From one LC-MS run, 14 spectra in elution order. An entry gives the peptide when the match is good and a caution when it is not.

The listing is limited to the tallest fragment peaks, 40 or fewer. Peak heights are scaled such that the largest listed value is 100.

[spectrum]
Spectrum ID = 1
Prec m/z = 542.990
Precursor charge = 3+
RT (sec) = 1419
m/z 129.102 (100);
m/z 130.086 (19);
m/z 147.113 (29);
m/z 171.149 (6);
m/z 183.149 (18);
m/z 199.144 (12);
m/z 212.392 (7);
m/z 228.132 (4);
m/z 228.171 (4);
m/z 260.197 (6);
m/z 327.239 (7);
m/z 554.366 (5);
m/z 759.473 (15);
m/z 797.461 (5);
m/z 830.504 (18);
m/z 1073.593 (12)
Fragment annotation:
147.113 y1 +K
260.197 y2 +I
759.473 y7
830.504 y8 +A
1073.593 y10 +NE
228.171 b2 +KV
327.239 b3 +V
554.366 b5 +VQ
129.102 y1-H2O
130.086 y1-NH3
171.149 internal-VV-CO
199.144 internal-VV
Best match: KVVVQNEAGTKNVIK
Probability correct: 99%
Close rivals: none found
Modified residues: none; Cleavages seen: 7 of 14; Protein match: 30S ribosomal protein S19 (rpsS, A0ACD4B4A0); Location: 18-32

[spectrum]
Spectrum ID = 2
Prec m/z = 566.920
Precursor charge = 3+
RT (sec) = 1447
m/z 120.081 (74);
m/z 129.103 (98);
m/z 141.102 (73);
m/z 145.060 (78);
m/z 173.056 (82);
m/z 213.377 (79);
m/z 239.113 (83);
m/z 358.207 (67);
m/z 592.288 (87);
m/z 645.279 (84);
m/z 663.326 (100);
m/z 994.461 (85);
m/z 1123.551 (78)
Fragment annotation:
358.207 y4
645.279 y7 +DGD
994.461 y10 +TTF
173.056 b2 +DG
129.103 y1-H2O
145.060 a2
120.081 imm. F
Best match: DGSSETKTTFDGDGGPK
Probability correct: 90%
Close rivals: none found
Modified residues: none; Cleavages seen: 4 of 16

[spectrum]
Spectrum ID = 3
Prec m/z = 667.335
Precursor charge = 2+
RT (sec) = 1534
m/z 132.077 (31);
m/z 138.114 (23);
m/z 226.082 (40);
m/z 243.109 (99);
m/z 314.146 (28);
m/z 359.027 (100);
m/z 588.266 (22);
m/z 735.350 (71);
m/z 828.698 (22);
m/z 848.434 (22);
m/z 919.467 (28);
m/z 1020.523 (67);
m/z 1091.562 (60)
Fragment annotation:
735.350 y7
848.434 y8 +I
919.467 y9 +A
1020.523 y10 +T
1091.562 y11 +A
243.109 b2 +NQ
314.146 b3 +A
226.082 b2-NH3
Best match: NQATAIGTEEATK
Probability correct: 90%
Close rivals: none found
Modified residues: none; Cleavages seen: 5 of 12; Protein match: Type I restriction enzyme HsdR N-terminal domain-containing protein (PWF71_01115, A0AAJ5VBS8); Location: 16-28

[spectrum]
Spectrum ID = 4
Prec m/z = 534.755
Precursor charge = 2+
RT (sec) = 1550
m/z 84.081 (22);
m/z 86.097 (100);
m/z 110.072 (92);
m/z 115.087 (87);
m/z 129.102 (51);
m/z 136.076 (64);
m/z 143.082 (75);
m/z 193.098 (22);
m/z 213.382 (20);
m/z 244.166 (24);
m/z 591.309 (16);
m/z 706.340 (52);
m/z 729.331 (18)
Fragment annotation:
244.166 y2 +PK
591.309 y5 +TVM(+15.99)
706.340 y6 +D
143.082 b2 +AA
129.102 y1-H2O
115.087 a2
84.081 imm. K-NH3
136.076 imm. Y
Best match: AAGYDTVM(+15.99)PK
Probability correct: 90%
Close rivals: none found
Modified residues: oxidation on M8; Cleavages seen: 4 of 9

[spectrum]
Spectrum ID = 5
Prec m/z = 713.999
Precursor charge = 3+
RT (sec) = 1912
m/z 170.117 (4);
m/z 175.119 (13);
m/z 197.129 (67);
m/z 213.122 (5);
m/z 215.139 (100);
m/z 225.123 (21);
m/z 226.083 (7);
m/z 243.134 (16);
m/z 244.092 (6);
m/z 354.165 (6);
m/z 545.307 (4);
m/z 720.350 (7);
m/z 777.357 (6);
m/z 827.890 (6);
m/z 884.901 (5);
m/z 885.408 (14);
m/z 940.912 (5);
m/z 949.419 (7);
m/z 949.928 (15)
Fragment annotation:
175.119 y1 +R
545.307 y4 +LQE
777.357 y12++
827.890 y13++ +T
884.901 y14++ +N
949.419 y15++ +E
243.134 b2 +EI
940.912 y15-NH3++
225.123 b2-H2O
354.165 b3-H2O
215.139 a2
226.083 internal-EN-H2O
244.092 internal-EN
949.928 y15++ iso1
Best match: EIENTDSDYDREKLQER
Probability correct: 90%
Close rivals: none found
Modified residues: none; Cleavages seen: 6 of 16

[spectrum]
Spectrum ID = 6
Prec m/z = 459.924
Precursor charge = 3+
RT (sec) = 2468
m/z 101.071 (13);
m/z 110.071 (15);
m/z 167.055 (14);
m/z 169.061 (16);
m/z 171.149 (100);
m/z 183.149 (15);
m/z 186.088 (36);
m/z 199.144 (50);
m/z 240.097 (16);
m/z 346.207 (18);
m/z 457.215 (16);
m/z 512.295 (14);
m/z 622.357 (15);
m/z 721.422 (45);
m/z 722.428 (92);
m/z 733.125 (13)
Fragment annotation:
512.295 y4
722.428 y6 +PI
186.088 b2 +GQ
169.061 b2-NH3
101.071 imm. Q
110.071 imm. H
Best match: GQQVGSVPIHSLR
Probability correct: 90%
Close rivals: none found
Modified residues: none; Cleavages seen: 3 of 12; Protein match: 4-hydroxy-tetrahydrodipicolinate reductase (dapB, A0AAJ5V9J9); Location: 171-183

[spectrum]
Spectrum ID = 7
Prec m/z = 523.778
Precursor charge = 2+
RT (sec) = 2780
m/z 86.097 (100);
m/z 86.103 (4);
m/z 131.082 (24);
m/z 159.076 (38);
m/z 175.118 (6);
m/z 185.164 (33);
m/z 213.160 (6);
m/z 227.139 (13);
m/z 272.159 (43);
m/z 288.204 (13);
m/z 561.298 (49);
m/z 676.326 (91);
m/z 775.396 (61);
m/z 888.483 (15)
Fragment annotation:
175.118 y1 +R
288.204 y2 +L
561.298 y5 +GSE
676.326 y6 +D
775.396 y7 +V
888.483 y8 +L
159.076 b2 +SA
272.159 b3 +L
131.082 a2
185.164 internal-LV-CO
213.160 internal-LV
86.097 imm. L/I
Best match: SALVDGSELR
Probability correct: 99%
Close rivals: none found
Modified residues: none; Cleavages seen: 6 of 9

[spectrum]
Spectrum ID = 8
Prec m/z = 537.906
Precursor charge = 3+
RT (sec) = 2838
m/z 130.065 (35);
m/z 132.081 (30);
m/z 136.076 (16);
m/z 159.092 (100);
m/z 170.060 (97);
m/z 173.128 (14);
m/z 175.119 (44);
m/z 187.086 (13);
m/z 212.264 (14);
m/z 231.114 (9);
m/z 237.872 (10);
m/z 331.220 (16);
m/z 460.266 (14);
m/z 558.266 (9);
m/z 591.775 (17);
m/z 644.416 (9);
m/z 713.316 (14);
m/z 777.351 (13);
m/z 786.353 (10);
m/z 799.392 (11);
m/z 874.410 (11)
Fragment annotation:
175.119 y1 +R
331.220 y2 +R
460.266 y3 +E
591.775 y9++
713.316 y11++ +NE
558.266 y4-NH3
136.076 imm. Y
159.092 imm. W
Best match: WNESYEDIDERR
Probability correct: 90%
Close rivals: none found
Modified residues: none; Cleavages seen: 5 of 11

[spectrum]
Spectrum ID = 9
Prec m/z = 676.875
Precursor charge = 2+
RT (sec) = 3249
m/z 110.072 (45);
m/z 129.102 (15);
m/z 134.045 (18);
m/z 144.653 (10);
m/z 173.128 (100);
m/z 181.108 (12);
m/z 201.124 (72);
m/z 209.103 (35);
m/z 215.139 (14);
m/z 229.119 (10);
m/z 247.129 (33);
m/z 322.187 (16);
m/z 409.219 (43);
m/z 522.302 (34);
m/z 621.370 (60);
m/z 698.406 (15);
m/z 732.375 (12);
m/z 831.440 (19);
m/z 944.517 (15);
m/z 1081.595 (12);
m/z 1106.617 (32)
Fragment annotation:
134.045 y1 +D
247.129 y2 +I
732.375 y6
831.440 y7 +V
944.517 y8 +L
1081.595 y9 +H
201.124 b2 +TV
409.219 b4 +AH
522.302 b5 +L
621.370 b6 +V
1106.617 b10
229.119 y2-H2O
173.128 a2
181.108 internal-AH-CO
209.103 internal-AH
322.187 internal-AHL
110.072 imm. H
Best match: TVAHLVKVEEID
Probability correct: 99%
Close rivals: none found
Modified residues: none; Cleavages seen: 7 of 11

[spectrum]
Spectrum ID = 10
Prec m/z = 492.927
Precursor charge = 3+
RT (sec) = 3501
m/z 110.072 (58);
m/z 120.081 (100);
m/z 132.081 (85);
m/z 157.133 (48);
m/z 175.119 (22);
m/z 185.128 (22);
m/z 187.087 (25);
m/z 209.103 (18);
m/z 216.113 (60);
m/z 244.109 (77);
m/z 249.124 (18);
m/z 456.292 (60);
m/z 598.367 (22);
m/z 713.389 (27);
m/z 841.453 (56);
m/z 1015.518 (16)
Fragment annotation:
175.119 y1 +R
456.292 y4 +PAL
598.367 y6 +AA
713.389 y7 +D
841.453 y8 +Q
244.109 b2 +GW
216.113 a2
157.133 internal-LA-CO
185.128 internal-LA
209.103 internal-AH
110.072 imm. H
Best match: GWLAAHQDAAPALR
Probability correct: 90%
Close rivals: none found
Modified residues: none; Cleavages seen: 6 of 13

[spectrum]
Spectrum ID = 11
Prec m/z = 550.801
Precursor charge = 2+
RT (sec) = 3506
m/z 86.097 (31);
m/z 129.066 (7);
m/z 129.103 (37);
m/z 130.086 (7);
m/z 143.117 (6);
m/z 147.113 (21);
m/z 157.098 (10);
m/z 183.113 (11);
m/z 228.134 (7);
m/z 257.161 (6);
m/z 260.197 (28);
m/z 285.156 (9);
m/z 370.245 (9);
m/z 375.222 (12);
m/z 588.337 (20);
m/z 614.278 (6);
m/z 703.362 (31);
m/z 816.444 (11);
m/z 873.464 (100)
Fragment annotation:
147.113 y1 +K
260.197 y2 +I
375.222 y3 +D
588.337 y5 +NV
703.362 y6 +D
816.444 y7 +L
873.464 y8 +G
129.066 b2 +AG
228.134 b3 +V
285.156 b4 +G
129.103 y1-H2O
130.086 y1-NH3
257.161 a4
157.098 internal-GV
86.097 imm. L/I
Best match: AGVGLDNVDIK
Probability correct: 99%
Close rivals: none found
Modified residues: none; Cleavages seen: 8 of 10

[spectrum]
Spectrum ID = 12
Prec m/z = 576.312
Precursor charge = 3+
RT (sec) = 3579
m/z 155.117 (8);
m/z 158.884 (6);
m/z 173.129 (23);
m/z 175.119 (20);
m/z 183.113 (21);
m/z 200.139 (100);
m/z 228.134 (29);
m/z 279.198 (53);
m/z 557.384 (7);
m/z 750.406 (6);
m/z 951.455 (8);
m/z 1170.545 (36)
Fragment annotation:
175.119 y1 +R
557.384 y4 +LRL
279.198 y4++
750.406 y12++
228.134 b2 +NL
1170.545 b10
200.139 a2
Best match: NLLEQEGRDDLRLR
Probability correct: 60%
Close rivals: none found

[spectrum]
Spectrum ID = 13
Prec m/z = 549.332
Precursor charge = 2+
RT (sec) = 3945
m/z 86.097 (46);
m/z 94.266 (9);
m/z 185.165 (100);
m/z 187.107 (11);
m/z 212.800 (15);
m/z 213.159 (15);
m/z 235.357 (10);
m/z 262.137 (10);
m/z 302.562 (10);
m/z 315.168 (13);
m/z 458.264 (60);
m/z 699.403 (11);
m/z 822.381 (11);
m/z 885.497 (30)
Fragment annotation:
262.137 y2 +DK
458.264 y4 +PV
699.403 y6 +QI
885.497 y8 +SV
213.159 b2 +VI
185.165 a2
187.107 internal-SV
86.097 imm. L/I
Best match: VISVQIPVDK
Probability correct: 90%
Close rivals: none found
Modified residues: none; Cleavages seen: 4 of 9

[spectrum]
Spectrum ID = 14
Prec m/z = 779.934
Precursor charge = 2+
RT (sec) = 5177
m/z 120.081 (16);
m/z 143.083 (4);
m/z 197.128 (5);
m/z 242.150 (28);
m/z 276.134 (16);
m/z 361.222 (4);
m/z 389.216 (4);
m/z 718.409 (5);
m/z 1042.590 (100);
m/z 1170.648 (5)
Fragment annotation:
718.409 y6
1042.590 y10
1170.648 y11 +Q
143.083 b2 +AA
242.150 b3 +V
389.216 b4 +F
361.222 a4
276.134 internal-FQ
120.081 imm. F
Best match: AAVFQPGAVSETLIR
Probability correct: 90%
Close rivals: none found
Modified residues: none; Cleavages seen: 5 of 14; Protein match: Catalase (NMQ05_17620, A0ACD4B5A3); Location: 76-90

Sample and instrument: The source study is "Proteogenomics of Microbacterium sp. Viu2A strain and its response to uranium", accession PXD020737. The sample was taken from Microbacterium sp. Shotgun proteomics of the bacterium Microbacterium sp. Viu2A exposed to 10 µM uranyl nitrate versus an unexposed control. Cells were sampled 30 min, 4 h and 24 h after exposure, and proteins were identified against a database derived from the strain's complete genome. The sample: strain: Viu2A. Peptides were generated by digestion with trypsin. For these measurements the instrument was Q Exactive HF.